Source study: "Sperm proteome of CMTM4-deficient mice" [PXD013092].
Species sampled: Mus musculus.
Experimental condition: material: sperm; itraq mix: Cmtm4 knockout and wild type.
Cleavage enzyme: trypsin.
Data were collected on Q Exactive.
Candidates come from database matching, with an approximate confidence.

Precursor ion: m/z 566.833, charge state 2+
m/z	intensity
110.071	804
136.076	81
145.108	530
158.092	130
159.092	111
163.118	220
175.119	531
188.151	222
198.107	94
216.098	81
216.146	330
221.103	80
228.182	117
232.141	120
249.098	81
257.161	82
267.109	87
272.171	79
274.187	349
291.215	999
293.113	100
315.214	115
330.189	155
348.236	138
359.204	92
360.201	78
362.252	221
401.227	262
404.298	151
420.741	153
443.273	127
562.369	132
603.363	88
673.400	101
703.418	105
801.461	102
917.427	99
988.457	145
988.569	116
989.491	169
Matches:
1. [+144.1021]-GGAAIQEAK[+144.1021] - 99%
Cleavages seen: 4 of 8
Protein match: Solute carrier family 38 member 10 (Slc38a10, Q5I012)
Taxon: Mus musculus
Order taken from the database: G1-A3, I5-E7
Fragment assignments:
* 145.11 = intact tag
* 274.19 = y_1-NH3
* 291.22 = y_1
* 330.19 = b_3
* 362.25 = y_2
* 401.23 = b_4